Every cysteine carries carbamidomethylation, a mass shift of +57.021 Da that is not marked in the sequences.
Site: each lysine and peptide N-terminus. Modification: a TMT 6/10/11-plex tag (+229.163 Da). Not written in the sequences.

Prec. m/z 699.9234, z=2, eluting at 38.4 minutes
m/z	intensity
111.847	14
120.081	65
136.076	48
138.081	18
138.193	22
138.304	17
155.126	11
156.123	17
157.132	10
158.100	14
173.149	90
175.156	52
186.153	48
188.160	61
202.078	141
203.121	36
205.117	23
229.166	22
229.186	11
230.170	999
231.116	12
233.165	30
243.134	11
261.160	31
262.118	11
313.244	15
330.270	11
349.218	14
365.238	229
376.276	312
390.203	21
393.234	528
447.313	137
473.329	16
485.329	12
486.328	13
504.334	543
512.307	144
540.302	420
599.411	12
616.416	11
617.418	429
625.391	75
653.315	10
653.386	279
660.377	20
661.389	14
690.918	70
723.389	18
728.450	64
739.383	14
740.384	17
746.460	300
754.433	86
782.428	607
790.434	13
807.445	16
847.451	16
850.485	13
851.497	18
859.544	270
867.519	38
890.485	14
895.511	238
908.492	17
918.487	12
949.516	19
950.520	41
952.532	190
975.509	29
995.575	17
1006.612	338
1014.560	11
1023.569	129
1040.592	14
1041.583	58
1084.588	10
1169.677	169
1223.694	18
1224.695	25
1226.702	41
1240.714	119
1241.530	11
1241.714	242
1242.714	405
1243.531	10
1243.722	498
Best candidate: YFLELGAK - secure
Elemental formula: C62[13C]8H109N11[15N]2O16
Calculated mass: 1397.8324 Da
Mass error: -0.1 ppm
Share of listed intensity explained: 71%
Bond coverage: 7 of 7
Measured neutral mass: 1397.832 Da
Residues the ladder does not order: none
Fragment annotation: {"y1": 376.276, "y2": 447.313, "y3": 504.334, "y4": 617.418, "y5": 746.460, "y6": 859.544, "y7": 1006.612, "b1": 393.234, "b2": 540.302, "b3": 653.386, "b4": 782.428, "b5": 895.511, "b6": 952.532, "b7": 1023.569, "y4-H2O": 599.411, "y5-H2O": 728.450, "a1": 365.238, "a2": 512.307, "a3": 625.391, "a4": 754.433, "a5": 867.519, "a7": 995.575, "precursor-H2O++": 690.918, "FL-CO internal": 233.165, "LE internal": 243.134, "FL internal": 261.160, "FLE internal": 390.203, "imm F": 120.081, "imm Y": 136.076, "intact tag": 230.170}

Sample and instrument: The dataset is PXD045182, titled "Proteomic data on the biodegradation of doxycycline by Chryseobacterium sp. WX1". Species of origin: Chryseobacterium sp. P567. Sample details: strain: WX1; material: cells; time: 24 h; medium: doxycycline degradation medium. Cleaved with trypsin. Instrument = Orbitrap Exploris 480; fragmentation = HCD.